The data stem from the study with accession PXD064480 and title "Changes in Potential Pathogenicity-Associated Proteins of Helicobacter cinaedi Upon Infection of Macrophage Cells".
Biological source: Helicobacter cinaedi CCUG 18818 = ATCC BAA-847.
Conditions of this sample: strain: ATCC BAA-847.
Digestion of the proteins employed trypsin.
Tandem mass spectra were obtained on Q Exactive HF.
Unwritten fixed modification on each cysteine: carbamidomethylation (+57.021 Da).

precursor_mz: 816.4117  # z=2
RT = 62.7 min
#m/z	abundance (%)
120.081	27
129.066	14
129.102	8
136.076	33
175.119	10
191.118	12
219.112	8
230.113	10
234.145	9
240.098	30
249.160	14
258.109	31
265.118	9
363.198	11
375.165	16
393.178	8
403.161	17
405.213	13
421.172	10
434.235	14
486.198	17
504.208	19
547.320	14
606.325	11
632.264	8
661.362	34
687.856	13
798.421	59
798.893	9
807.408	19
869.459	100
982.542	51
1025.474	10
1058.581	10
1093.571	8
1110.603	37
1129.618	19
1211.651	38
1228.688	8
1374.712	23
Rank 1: EQYTQIAHNLASTR, 99%
Precursor mass error: +1.5 ppm
Explained intensity: 76%
Bond coverage: 11 of 13
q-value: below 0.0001
Measured neutral mass: 1630.809 Da
Stretches of unproven order: E1-Q2, S12-T13
Peak annotations: imm(Y) at 136.076, y1 at 175.119, a2 at 230.113, b2-H2O at 240.098, b2 at 258.109, int. YT at 265.118, y3 at 363.198, a3 at 393.178, b3-H2O at 403.161, b3 at 421.172, y4 at 434.235, b4-H2O at 504.208, y5 at 547.320, y11++ at 606.325, b5-H2O at 632.264, y6 at 661.362, y12++ at 687.856, y7 at 798.421, precursor-H2O++ at 807.408, y8 at 869.459, y9 at 982.542, y10-NH3 at 1093.571, y10 at 1110.603, y11 at 1211.651, y12 at 1374.712
Apparently also in the isolation window: YLQVAIQGNIKEEK (2+), giving b3 at 405.213, y9 at 1058.581, y10 at 1129.618, y11 at 1228.688